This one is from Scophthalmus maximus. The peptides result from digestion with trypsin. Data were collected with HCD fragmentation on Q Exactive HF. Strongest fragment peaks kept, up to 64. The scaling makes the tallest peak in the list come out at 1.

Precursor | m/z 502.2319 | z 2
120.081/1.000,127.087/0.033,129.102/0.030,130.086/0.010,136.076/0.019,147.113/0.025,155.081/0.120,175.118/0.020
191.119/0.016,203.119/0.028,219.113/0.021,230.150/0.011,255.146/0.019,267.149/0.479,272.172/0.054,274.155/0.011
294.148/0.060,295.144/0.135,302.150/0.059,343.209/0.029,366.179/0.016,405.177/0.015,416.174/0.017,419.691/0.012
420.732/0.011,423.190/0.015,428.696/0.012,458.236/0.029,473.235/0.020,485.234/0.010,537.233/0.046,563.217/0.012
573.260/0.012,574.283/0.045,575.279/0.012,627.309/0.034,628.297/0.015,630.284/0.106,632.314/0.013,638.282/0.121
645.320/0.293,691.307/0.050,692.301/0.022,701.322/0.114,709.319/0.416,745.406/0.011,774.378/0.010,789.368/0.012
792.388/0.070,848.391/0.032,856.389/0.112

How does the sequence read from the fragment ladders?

For the precursor at m/z 502.2319 in charge state 2+, the neutral mass is 1002.449 Da.

From a start of water plus a proton (19.018), the y ions read from the C-terminal end:
y1 147.113: +128.095 = K
y2 294.148: +147.035 = M(+15.99)
y3 423.190: +129.042 = E
y4 537.233: +114.043 = N
y5 638.282: +101.049 = T
y6 709.319: +71.037 = A
y7 856.389: +147.070 = F
Remainder from the last y ion to MH+: 147.07 = F

b series read N-terminus first; origin at a proton (1.007):
b2 295.144: +294.137 = possibly F + F
b3 366.179: +71.035 = A

The peptide FFATNEM[+15.9949]K is the match, with a theoretical mass of 1002.448 Da.

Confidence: very high, 99%
Fragment matches:
120.081  immonium F
129.102  y1-H2O
130.086  y1-NH3
147.113  y1
191.119  FA-CO internal
219.113  FA internal
230.150  y2-CH4SO
267.149  a2
294.148  y2
295.144  b2
366.179  b3
405.177  y3-H2O
416.174  ATNE internal
419.691  y7-H2O++
423.190  y3
428.696  y7++
473.235  y4-CH4SO
537.233  y4
574.283  y5-CH4SO
638.282  y5
645.320  y6-CH4SO
691.307  y6-H2O
692.301  b6-H2O
709.319  y6
792.388  y7-CH4SO
856.389  y7